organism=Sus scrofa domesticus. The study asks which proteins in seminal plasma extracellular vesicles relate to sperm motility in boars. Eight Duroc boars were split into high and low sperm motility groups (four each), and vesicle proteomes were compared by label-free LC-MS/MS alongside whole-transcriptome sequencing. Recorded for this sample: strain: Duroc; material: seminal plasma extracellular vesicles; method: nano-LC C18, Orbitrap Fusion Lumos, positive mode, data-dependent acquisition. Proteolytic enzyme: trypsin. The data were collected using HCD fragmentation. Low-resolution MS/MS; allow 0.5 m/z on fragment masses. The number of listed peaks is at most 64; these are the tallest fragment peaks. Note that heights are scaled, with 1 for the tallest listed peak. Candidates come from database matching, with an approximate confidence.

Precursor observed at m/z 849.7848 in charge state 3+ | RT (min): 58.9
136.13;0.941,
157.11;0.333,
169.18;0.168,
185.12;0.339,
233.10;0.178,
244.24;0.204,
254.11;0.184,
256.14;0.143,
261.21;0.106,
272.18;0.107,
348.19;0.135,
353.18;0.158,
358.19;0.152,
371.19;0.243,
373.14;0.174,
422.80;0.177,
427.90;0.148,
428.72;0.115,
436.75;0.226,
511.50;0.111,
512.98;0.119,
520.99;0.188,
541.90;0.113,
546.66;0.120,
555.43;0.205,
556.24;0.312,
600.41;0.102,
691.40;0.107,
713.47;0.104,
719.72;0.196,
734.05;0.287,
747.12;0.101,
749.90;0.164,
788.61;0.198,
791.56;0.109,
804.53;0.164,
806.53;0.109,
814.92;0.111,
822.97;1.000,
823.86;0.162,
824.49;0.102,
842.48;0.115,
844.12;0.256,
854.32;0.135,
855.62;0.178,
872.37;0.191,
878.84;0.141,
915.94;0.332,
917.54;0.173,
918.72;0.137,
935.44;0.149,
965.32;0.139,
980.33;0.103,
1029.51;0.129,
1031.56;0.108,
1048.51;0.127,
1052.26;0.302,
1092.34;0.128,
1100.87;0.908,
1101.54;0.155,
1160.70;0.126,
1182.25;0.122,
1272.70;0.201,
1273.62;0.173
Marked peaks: 136.13 immonium Y | 157.11 a2 | 185.12 b2 | 244.24 y2 | 348.19 b3 | 358.19 y3 | 600.41 y5 | 713.47 y6 | 822.97 y14^2 | 824.49 y7-18 | 842.48 y7 | 844.12 parent-18^3 | 915.94 y16^2 | 965.32 y17^2 | 1031.56 b19^2 | 1052.26 y19^2 | 1100.87 y20^2 | 1101.54 y9-17 | 1182.25 y21^2 | 1272.70 y11 | 1273.62 y11 isotope
Call: ALYPSSVGQPFQGPYLEINKNPK
How sure: 99%
Other contenders: none
Elemental formula: C118H179N29O34; Calculated monoisotopic mass: 2546.3169 Da; Mass error: +6.1 ppm; Intensity explained: 48%; Bonds covered: 13 of 22; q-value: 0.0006; Residues whose order the peaks leave open: A1-L2, G8-Q9, P10-Q12, G13-L16, P22-K23